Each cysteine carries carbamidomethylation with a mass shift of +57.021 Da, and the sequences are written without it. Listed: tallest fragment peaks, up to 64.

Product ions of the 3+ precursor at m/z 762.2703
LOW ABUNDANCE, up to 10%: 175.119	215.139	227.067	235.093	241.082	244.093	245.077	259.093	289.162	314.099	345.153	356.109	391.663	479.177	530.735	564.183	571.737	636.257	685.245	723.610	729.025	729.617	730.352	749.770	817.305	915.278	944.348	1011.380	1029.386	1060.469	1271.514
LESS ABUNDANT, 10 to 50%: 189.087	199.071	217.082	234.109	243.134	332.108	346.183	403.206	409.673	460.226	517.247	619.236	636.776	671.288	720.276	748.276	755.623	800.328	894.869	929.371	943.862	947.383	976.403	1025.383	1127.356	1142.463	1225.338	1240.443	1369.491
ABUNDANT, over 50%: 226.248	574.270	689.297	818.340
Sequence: DTDFS[+79.9663]AES[+79.9663]PDLEEDGGGGGGGR 99%
Molecular formula: C84H127N25O46P2; Calculated mass: 2283.7842 Da; Intensity explained: 74%; Cleavages seen: 16 of 21; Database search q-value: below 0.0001; Order not fixed by the main ion series: D1-T2, S5-E7, P9-D10
Peak assignments:
m/z 175.119: y1
m/z 289.162: y3
m/z 346.183: y4
m/z 403.206: y5
m/z 460.226: y6
m/z 517.247: y7
m/z 574.270: y8
m/z 689.297: y9
m/z 345.153: y9^2
m/z 818.340: y10
m/z 409.673: y10^2
m/z 947.383: y11
m/z 1060.469: y12
m/z 530.735: y12^2
m/z 636.776: y14^2
m/z 720.276: y15^2
m/z 217.082: b2
m/z 332.108: b3
m/z 479.177: b4
m/z 1225.338: b10
m/z 671.288: y9-18
m/z 800.328: y10-18
m/z 929.371: y11-18
m/z 199.071: b2-18
m/z 314.099: b3-18
m/z 619.236: b6-98
m/z 748.276: b7-98
m/z 915.278: b8-98
m/z 1127.356: b10-98
m/z 1240.443: b11-98
m/z 1369.491: b12-98
m/z 189.087: a2
m/z 729.617: precursor-98^3
m/z 215.139: int LE-28
m/z 227.067: int ED-18
m/z 241.082: int EE-18
m/z 243.134: int LE
m/z 245.077: int ED
m/z 259.093: int EE

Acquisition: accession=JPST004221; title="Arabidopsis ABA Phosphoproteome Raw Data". The sample was obtained from Arabidopsis thaliana. Conditions of this sample: strain: Col-0; genotype: wild type; material: root; treatment: abscisic acid (ABA); dose: 50 µM; time: 0 min; extract: phosphopeptide enrichment (HAMMOC). Proteolytic enzyme: trypsin. Precursors were fragmented using HCD; instrument: Q Exactive.